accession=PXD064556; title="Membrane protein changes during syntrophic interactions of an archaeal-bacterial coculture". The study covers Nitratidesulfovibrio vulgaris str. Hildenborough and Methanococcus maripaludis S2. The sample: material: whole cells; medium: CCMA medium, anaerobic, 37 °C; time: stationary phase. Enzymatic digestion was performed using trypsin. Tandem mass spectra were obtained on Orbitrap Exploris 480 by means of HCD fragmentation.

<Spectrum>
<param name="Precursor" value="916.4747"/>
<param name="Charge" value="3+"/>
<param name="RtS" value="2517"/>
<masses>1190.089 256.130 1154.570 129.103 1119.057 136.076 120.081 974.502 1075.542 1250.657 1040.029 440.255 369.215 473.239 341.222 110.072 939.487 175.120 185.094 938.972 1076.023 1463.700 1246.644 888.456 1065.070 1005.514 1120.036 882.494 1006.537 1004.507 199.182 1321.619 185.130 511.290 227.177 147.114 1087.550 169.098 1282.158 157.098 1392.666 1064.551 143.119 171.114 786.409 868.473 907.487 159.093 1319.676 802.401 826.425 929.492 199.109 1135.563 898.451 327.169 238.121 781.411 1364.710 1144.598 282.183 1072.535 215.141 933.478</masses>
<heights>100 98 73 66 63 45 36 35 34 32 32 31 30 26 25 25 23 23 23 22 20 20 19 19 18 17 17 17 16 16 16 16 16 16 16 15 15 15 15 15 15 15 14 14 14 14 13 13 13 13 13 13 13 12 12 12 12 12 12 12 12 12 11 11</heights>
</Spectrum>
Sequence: SPAIAASAMATVDELSGGRATFGIGPGDK (fairly high)
Formula: C117H191N33O41S
Precursor mass error: +15.5 ppm
Share of listed intensity explained: 61%
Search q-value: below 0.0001
Peak identities:
* 120.081 = immonium F
* 129.103 = y1-H2O
* 143.119 = int GI-CO
* 147.114 = y1
* 157.098 = a2
* 169.098 = int PA
* 171.114 = int GI
* 185.094 = b2
* 185.130 = int AI
* 238.121 = b3-H2O
* 256.130 = b3
* 282.183 = int PAI
* 341.222 = a4
* 369.215 = b4
* 440.255 = b5
* 473.239 = y5
* 511.290 = b6
* 781.411 = y16++
* 888.456 = y18++
* 938.972 = y19++
* 974.502 = y20++
* 1040.029 = y21++
* 1072.535 = b23-H2O++
* 1075.542 = y22++
* 1119.057 = y23++
* 1154.570 = y24++
* 1190.089 = y25++
* 1246.644 = y26++
* 1282.158 = y27++
* 1319.676 = y14